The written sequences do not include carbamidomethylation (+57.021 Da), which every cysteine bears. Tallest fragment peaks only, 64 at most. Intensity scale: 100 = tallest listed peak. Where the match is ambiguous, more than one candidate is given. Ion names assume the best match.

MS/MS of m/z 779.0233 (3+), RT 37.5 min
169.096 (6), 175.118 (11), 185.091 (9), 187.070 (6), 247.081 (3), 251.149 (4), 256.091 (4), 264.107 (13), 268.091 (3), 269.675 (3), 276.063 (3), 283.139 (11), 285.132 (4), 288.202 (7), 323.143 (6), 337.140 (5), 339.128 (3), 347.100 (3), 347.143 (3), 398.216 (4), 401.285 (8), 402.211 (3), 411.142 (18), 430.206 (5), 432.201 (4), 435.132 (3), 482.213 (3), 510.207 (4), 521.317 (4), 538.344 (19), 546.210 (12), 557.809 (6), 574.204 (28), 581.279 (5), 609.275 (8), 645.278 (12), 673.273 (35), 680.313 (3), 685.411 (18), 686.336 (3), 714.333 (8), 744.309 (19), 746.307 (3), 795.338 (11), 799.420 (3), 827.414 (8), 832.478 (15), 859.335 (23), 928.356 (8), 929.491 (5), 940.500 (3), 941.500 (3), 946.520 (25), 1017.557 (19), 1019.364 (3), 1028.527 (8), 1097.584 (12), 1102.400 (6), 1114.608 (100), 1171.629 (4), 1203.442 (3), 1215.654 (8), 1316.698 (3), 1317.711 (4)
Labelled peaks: y9 at 1114.608, b5 at 673.273, b4 at 574.204, y7 at 946.520, b7 at 859.335, y4 at 538.344, y8 at 1017.557, b6 at 744.309, y5 at 685.411, b3 at 411.142, y6 at 832.478, a4 at 546.210, y9-NH3 at 1097.584, a5 at 645.278, y1 at 175.118, internal PAN at 283.139, y3 at 401.285, y10 at 1215.654, internal PANFFH at 714.333, y2 at 288.202, b9-H2O at 1102.400, y9^2 at 557.809, internal AD at 187.070, internal PA at 169.096, y7-NH3 at 929.491, b5^2 at 337.140, internal PANF at 430.206, internal HL at 251.149, internal FH at 285.132, internal FHL at 398.216, y4-NH3 at 521.317, y11 13C at 1317.711, internal FFH at 432.201, internal ADC at 347.100, b10-H2O at 1203.442, internal DC at 276.063, b8 at 1019.364, y11 at 1316.698, y4^2 at 269.675
Suggested sequence: (+27.99)-HNMYVADCTTPANFFHLLR (high, 90%)
Modifications: formylation on the N-terminus
Elemental formula: C104H151N29O29S2
Cleavages seen: 16 of 18
Precursor neutral mass: 2334.048 Da

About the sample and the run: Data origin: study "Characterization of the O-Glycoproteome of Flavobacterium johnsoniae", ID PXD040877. Derived from Flavobacterium johnsoniae UW101. Conditions of this sample: strain: UW101; material: soluble fraction; extract: SDS-PAGE gel bands, trypsin digest. Cleavage enzyme: trypsin. Data were collected on Orbitrap Fusion Lumos.